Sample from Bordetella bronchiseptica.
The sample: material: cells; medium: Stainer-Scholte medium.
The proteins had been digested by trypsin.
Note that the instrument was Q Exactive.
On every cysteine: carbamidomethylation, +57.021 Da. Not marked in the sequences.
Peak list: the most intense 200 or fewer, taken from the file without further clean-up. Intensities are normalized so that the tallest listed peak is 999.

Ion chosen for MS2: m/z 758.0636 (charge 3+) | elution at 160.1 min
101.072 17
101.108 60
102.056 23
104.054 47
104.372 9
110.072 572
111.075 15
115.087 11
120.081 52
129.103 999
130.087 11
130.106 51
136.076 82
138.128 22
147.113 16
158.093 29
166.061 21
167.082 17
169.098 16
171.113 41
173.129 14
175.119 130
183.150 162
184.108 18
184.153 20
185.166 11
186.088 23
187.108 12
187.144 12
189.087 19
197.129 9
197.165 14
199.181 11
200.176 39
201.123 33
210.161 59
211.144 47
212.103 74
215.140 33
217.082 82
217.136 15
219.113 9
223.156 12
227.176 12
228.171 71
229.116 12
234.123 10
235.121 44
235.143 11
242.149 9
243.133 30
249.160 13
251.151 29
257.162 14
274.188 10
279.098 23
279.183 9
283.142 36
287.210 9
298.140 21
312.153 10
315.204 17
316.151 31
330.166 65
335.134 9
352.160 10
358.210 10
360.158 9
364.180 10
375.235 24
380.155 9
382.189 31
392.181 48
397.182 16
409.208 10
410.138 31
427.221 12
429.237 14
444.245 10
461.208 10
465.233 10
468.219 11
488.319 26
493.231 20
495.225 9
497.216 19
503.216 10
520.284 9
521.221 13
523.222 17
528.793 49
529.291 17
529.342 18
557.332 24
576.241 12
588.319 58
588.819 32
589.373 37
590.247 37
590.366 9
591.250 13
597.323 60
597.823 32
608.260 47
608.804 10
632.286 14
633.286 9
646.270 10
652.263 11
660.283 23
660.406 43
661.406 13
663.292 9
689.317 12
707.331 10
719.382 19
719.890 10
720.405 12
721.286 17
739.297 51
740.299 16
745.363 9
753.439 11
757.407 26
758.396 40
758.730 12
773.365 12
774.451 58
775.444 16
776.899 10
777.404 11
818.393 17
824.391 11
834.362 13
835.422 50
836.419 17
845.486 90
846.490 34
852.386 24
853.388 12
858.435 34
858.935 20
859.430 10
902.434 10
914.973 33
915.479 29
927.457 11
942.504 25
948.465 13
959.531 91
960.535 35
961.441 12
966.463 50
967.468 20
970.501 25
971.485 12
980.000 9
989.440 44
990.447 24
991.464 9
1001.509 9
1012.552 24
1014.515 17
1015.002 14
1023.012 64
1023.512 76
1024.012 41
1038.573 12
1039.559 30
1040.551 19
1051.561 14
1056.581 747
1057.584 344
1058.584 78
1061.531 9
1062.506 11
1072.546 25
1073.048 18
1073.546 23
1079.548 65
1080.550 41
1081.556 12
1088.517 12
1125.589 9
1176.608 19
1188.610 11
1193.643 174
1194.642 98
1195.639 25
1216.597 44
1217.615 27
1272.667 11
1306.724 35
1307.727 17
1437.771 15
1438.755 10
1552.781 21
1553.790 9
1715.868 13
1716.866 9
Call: KVSELYDMIHPNANATLTVR
Reliability: 0.99
Could also be: none in contention
Modified residues: none
Precursor error: +0.4 ppm
Backbone bonds with an ion: 19 of 19
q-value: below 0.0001
Source protein: Redoxin (L490_3308, A0ABR4RAP8)
Location: 104-123
Precursor neutral mass: 2271.169 Da
Residues the ladder does not order: none
Peaks accounted for: 1056.581 -> y10; 110.072 -> imm H; 1057.584 -> y10 M+1; 1193.643 -> y11; 175.119 -> y1; 1194.642 -> y11 M+1; 959.531 -> y9; 845.486 -> y8; 136.076 -> imm Y; 217.082 -> int SE; 1058.584 -> y10 M+2; 1023.512 -> y18^2 M+1; 212.103 -> int PN; 228.171 -> b2; 1079.548 -> b9; 330.166 -> int SEL; 1023.012 -> y18^2; 597.323 -> y11^2; 101.108 -> a1; 210.161 -> b2-H2O; 774.451 -> y7; 588.319 -> y11-H2O^2; 835.422 -> b7; 966.463 -> b8; 528.793 -> y10^2; 392.181 -> int LYD; 211.144 -> b2-NH3; 104.054 -> imm M; 1216.597 -> b10; 235.121 -> int HP; 660.406 -> y6; 1080.550 -> b9 M+1; 1024.012 -> y18^2 M+2; 200.176 -> a2; 589.373 -> y5; 283.142 -> int PNA; 1306.724 -> y12; 960.535 -> y9 M+1; 846.490 -> y8 M+1; 858.435 -> y15^2; 215.140 -> int TL; 201.123 -> int TV; 914.973 -> y16^2; 597.823 -> y11^2 M+1; 588.819 -> y11-H2O^2 M+1; 382.189 -> int MIH; 316.151 -> int VSE; 410.138 -> int YDM; 1039.559 -> y10-NH3; 243.133 -> int EL; 915.479 -> y16^2 M+1; 158.093 -> y1-NH3; 251.151 -> int IH; 488.319 -> y4; 1195.639 -> y11 M+2; 970.501 -> y17-H2O^2; 1072.546 -> y19^2; 942.504 -> y9-NH3; 375.235 -> y3; 557.332 -> b5; 186.088 -> int NA; 102.056 -> imm E; 1073.546 -> y19^2 M+2; 279.098 -> int YD; 1552.781 -> y14; 298.140 -> int VSE-H2O; 967.468 -> b8 M+1; 858.935 -> y15^2 M+1; 493.231 -> int SELY; 719.382 -> y13^2; 1176.608 -> y11-NH3; 189.087 -> int SE-CO; 497.216 -> int DMIH; 1073.048 -> y19^2 M+1; 184.108 -> int PN-CO; 836.419 -> b7 M+1; 529.291 -> y10^2 M+1; 1307.727 -> y12 M+1; 523.222 -> int LYDM; 315.204 -> b3; 818.393 -> b7-NH3; 169.098 -> int VS-H2O; 397.182 -> int PNAN; 111.075 -> imm H M+1; 1437.771 -> y13; 429.237 -> int VSEL; 257.162 -> y2-NH3; 173.129 -> int TV-CO; 661.406 -> y6 M+1; 1715.868 -> y15; 187.108 -> int VS; 187.144 -> int TL-CO; 1081.556 -> b9 M+2; 1038.573 -> y10-H2O; 427.221 -> b4-NH3; 223.156 -> int IH-CO; 1188.610 -> a10; 468.219 -> int PNANA; 777.404 -> y14^2 M+1; 859.430 -> y15^2 M+2; 358.210 -> y3-NH3; 312.153 -> int SEL-H2O; 409.208 -> b7-H2O^2; 776.899 -> y14^2; 608.804 -> b10^2; 444.245 -> b4; 274.188 -> y2; 520.284 -> y10-NH3^2; 197.129 -> int TL-H2O; 1553.790 -> y14 M+1; 287.210 -> a3; 360.158 -> int DMI; 1061.531 -> b9-H2O; 1716.866 -> y15 M+1